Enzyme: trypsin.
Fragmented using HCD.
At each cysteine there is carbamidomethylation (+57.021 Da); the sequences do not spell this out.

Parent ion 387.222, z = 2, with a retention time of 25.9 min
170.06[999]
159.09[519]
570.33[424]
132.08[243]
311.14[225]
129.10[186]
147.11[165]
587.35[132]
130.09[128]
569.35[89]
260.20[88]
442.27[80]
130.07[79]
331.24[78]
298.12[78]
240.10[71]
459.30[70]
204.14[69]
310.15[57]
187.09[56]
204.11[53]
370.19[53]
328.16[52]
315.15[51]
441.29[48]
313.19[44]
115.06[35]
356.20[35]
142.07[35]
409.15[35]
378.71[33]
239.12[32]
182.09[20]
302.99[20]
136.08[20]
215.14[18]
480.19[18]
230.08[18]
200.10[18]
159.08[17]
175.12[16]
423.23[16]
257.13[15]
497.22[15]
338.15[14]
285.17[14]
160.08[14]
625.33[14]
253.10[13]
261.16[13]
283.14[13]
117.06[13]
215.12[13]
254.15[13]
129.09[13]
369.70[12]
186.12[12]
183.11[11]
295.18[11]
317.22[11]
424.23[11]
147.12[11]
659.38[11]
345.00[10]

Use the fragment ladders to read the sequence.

The neutral mass is 772.429 Da for the 2+ precursor at m/z 387.222.

The y ladder begins at 19.018 (water plus a proton) and is read from the C-terminus:
y1 147.11: +128.09 = K
y2 260.20: +113.09 = L/I
y3 331.24: +71.04 = A
y4 459.30: +128.06 = Q
y5 587.35: +128.05 = Q
From the final y ion to the full peptide (MH+): 186.09 = W

The matching peptide is WQQALK; 772.423 Da is its calculated mass. The ladders do not distinguish L from I.

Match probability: 0.99
Matched peaks: 129.10 is y1-H2O+; 130.09 is y1-NH3+; 147.11 is y1+; 159.09 is Imm-W; 260.20 is y2+; 298.12 is b2-NH3+; 313.19 is QAL internal; 315.15 is b2+; 328.16 is QQA internal; 331.24 is y3+; 378.71 is precursor-NH3++; 441.29 is y4-H2O+; 442.27 is y4-NH3+; 459.30 is y4+; 497.22 is b4-NH3+; 570.33 is y5-NH3+; 587.35 is y5+